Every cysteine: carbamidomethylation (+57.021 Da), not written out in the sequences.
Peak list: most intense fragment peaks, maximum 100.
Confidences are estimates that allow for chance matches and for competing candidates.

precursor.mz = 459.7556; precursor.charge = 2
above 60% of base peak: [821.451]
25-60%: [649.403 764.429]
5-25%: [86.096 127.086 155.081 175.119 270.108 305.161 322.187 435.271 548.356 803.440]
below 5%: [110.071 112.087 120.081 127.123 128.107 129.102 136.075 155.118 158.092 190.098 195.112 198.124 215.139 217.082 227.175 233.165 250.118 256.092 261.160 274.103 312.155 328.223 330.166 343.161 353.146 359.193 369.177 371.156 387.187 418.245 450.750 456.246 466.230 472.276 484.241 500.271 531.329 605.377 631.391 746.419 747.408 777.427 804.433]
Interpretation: PGDTLLFR [very strong]
Formula: C42H67N11O12
Calculated monoisotopic mass: 917.4971 Da
Mass error: -0.5 ppm
Explained intensity: 91%
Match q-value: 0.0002
Peptide ends: one end was not made by the enzyme
Order not shown by the fragments: none
Identified fragments: y1 at 175.12, y2 at 322.19, y3 at 435.27, y4 at 548.36, y5 at 649.40, y6 at 764.43, y7 at 821.45, b2 at 155.08, b3 at 270.11, b4 at 371.16, b5 at 484.24, y1-17 at 158.09, y2-17 at 305.16, y3-17 at 418.25, y4-17 at 531.33, y5-18 at 631.39, y6-18 at 746.42, y6-17 at 747.41, y7-18 at 803.44, b4-18 at 353.15, b5-18 at 466.23, a2 at 127.09, a4 at 343.16, a5 at 456.25, p-18^2 at 450.75, int TL at 215.14, int DT at 217.08, int LL at 227.18, int LF-28 at 233.17, int GDT-18 at 256.09, int LF at 261.16, int GDT at 274.10, int DTL-18 at 312.16, int TLL at 328.22, int DTL at 330.17, int GDTL at 387.19, imm L/I at 86.10, imm R-17 at 112.09, imm F at 120.08

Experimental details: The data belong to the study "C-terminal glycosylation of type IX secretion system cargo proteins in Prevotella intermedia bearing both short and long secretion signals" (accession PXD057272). Organism: Prevotella intermedia ATCC 25611 = DSM 20706. Digestion protease: trypsin. For these measurements the instrument was Orbitrap Fusion Lumos.